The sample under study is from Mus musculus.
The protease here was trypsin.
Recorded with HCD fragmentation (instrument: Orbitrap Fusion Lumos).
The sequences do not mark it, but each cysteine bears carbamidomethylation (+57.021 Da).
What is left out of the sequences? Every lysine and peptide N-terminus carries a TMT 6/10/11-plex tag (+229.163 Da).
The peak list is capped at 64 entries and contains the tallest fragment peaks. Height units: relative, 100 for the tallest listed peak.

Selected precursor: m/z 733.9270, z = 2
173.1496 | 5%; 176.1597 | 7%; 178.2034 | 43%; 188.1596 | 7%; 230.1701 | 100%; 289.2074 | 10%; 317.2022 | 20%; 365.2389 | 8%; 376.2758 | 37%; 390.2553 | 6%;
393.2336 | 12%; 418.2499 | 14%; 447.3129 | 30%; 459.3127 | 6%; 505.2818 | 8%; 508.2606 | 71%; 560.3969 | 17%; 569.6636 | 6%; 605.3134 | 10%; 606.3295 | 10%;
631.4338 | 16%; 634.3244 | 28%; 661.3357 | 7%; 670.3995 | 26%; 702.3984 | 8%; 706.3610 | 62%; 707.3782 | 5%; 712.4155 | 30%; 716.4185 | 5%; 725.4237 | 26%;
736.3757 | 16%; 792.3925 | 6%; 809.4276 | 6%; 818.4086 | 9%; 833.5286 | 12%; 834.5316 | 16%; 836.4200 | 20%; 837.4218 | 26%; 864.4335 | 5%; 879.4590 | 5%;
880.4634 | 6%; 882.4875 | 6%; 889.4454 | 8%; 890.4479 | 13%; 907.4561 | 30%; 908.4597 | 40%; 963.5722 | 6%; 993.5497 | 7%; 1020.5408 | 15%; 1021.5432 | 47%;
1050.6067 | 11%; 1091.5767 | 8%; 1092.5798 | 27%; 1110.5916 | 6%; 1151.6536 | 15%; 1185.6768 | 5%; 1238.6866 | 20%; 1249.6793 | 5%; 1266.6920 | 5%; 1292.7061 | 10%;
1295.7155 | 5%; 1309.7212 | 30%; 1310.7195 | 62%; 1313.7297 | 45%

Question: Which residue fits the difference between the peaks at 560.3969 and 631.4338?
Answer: The step is 71.0369; alanine (A) has residue mass 71.0371 and matches it.

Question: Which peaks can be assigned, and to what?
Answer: tag ion = 230.1701, y1 = 376.2758, b7 = 907.4561, y2 = 447.3129, b4 = 634.3244, b6 = 836.4200, b1 = 317.2022, y3 = 560.3969, y4 = 631.4338, b8 = 1020.5408, b2 = 418.2499, y6 = 833.5286, a1 = 289.2074, a4 = 606.3295, b6-H2O = 818.4086, b3 = 505.2818, b7-H2O = 889.4454, b9 = 1091.5767, a2 = 390.2553, a7 = 879.4590

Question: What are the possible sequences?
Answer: STSETTALAK [very high]

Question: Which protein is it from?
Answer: Isoform 3 of MICOS complex subunit Mic60 (Immt, Q8CAQ8-3), residues 169 to 178 (shared; other genes: 2).

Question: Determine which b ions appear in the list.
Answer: b1, b2, b3, b4, b6, b7, b8 and b9.